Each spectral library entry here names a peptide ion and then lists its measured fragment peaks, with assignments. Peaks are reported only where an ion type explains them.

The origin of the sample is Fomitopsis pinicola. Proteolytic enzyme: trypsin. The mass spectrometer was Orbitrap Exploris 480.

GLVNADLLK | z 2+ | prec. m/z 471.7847
1. mz=129.102 int=0.10 (y1-H2O)
2. mz=130.086 int=0.04 (y1-NH3)
3. mz=143.118 int=1.00 (a2)
4. mz=147.113 int=0.15 (y1)
5. mz=171.113 int=0.33 (b2)
6. mz=186.087 int=0.12 (NA internal)
7. mz=186.123 int=0.02 (VN-CO internal)
8. mz=214.119 int=0.10 (VN internal)
9. mz=260.197 int=0.11 (y2)
10. mz=270.179 int=0.02 (b3)
11. mz=300.155 int=0.06 (ADL internal)
12. mz=301.114 int=0.17 (NAD internal)
13. mz=373.281 int=0.08 (y3)
14. mz=400.185 int=0.07 (VNAD internal)
15. mz=414.198 int=0.14 (NADL internal)
16. mz=488.307 int=0.06 (y4)
17. mz=559.347 int=0.13 (y5)
18. mz=656.358 int=0.07 (y6-NH3)
19. mz=673.387 int=0.43 (y6)
20. mz=772.456 int=0.34 (y7)
Estimated confidence: 0.99

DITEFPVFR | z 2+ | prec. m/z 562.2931
1. mz=120.081 int=0.26 (imm. F)
2. mz=175.119 int=0.41 (y1)
3. mz=201.123 int=1.00 (a2)
4. mz=229.119 int=0.16 (b2)
5. mz=518.308 int=0.44 (y4)
6. mz=665.381 int=0.46 (y5)
7. mz=794.420 int=0.21 (y6)
8. mz=895.465 int=0.42 (y7)
Estimated confidence: 0.99